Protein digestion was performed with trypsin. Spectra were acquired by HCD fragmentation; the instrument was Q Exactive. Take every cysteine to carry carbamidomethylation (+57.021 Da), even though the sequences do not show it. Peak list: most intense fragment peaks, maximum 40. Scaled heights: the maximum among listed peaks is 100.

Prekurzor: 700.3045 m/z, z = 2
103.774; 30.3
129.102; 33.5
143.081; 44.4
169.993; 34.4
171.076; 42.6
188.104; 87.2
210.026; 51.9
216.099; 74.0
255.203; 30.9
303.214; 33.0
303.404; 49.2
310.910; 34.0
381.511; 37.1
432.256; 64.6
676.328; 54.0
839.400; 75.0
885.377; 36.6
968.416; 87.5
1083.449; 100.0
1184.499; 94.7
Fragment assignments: {"y2": 303.21, "y3": 432.26, "y5": 676.33, "y6": 839.40, "y7": 968.42, "y8": 1083.45, "y9": 1184.50, "b2": 216.10, "y1-H2O": 129.10, "a2": 188.10}
Suggested sequence: NTTDEYEDERK
Assignment confidence: very strong
Modifications: none | Theoretical neutral mass: 1398.5899 Da | Precursor error: +3.2 ppm | Intensity explained: 64% | Order taken from the database: N1-T2, E7-D8, R10-K11